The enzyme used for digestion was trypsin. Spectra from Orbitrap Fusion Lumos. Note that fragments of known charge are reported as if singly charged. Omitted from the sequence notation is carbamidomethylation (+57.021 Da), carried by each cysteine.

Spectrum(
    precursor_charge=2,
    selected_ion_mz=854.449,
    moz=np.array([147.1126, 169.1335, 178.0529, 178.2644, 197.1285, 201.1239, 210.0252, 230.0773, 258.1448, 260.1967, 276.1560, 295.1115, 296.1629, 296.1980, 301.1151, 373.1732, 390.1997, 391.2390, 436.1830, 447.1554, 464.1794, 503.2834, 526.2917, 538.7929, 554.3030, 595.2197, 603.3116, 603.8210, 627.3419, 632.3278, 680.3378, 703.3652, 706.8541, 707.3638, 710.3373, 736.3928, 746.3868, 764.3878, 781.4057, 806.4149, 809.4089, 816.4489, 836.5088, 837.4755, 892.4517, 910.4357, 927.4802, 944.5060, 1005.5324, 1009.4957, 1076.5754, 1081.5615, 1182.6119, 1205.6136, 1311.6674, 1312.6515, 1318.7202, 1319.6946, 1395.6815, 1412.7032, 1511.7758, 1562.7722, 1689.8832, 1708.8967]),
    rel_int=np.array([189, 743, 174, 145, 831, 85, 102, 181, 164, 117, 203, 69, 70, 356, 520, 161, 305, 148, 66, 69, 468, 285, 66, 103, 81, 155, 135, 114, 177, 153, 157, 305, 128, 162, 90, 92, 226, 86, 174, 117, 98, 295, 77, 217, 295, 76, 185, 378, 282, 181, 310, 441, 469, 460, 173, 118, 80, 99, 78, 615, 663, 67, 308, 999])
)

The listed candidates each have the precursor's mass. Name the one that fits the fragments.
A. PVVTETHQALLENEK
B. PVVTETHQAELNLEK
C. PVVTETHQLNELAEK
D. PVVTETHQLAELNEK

PVVTETHQLAELNEK, labeled D. Ion matches (b and y): 22 for A, 20 for B, 19 for C and 27 for D.

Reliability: very strong, 99%
Peak assignments:
147.1126  y1 +K
276.1560  y2 +E
390.1997  y3 +N
503.2834  y4 +L
632.3278  y5 +E
703.3652  y6 +A
816.4489  y7 +L
944.5060  y8 +Q
1081.5615  y9 +H
1182.6119  y10 +T
1311.6674  y11 +E
1412.7032  y12 +T
706.8541  y12++
1511.7758  y13 +V
197.1285  b2 +PV
296.1980  b3 +V
526.2917  b5 +TE
627.3419  b6 +T
764.3878  b7 +H
892.4517  b8 +Q
1005.5324  b9 +L
1076.5754  b10 +A
538.7929  b10++
1205.6136  b11 +E
603.3116  b11++
1318.7202  b12 +L
781.4057  b14++ +NE
258.1448  y2-H2O
373.1732  y3-NH3
927.4802  y8-NH3
1395.6815  y12-NH3
746.3868  b7-H2O
169.1335  a2
201.1239  int(VT)